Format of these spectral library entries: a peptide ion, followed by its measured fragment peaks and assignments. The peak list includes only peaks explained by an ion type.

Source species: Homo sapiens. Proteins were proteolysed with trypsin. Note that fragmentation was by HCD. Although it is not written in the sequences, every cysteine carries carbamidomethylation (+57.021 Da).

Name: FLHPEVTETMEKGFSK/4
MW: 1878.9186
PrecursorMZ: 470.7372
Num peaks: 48
102.055 8 immonium E
104.053 9 immonium M
110.072 35 immonium H
120.081 100 immonium F
129.103 28 y1-18
130.087 8 y1-17
147.113 8 y1
173.129 3 internal VT-28
183.113 4 internal VT-18
199.108 9 internal PE-28
201.123 5 internal VT
203.103 7 internal TE-28
223.156 8 internal LH-28
227.103 16 internal PE
231.098 8 internal TE
233.165 7 a2
234.145 7 y2
235.118 4 internal HP
251.150 34 internal LH
312.660 5 b5^2
326.172 6 internal PEV
339.186 3 y6-18^2
380.209 4 b3-18
398.219 23 b3
413.710 4 y7^2
438.235 11 y4
464.235 11 y8^2
494.911 13 y13^3
519.751 7 y9-18^2
528.755 6 y9^2
540.597 9 y14^3
566.330 8 y5
570.274 4 y10-18^2
578.293 3 y15^3
579.280 13 y10^2
624.315 14 b5
628.813 8 y11^2
693.332 5 y12^2
695.374 13 y6
723.382 7 b6
732.857 5 y13-18^2
733.360 5 y13-18^2 iso1
741.862 30 y13^2
824.431 3 b7
826.413 7 y7
927.462 9 y8
1056.500 4 y9
1157.552 4 y10
Posterior probability: 99%

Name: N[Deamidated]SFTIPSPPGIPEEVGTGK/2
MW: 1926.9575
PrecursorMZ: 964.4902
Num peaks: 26
120.081 31 immonium F
204.134 5 y2
231.113 14 internal FT-18
249.123 5 internal FT
332.123 18 b3-18
350.135 13 b3
362.205 13 y4
365.218 26 internal PPGI
423.187 10 a4
433.172 89 b4-18
436.218 5 internal PSPPG
451.182 21 b4
461.273 6 y5
542.288 8 y11^2
546.255 22 b5-18
549.302 15 internal PSPPGI
590.814 64 y12^2
798.398 7 y8-18
816.410 100 y8
986.514 12 y10
1083.566 23 y11
1162.612 11 y12-18
1180.619 88 y12
1267.646 6 y13
1346.706 7 y14-18
1364.705 54 y14
Posterior probability: 99%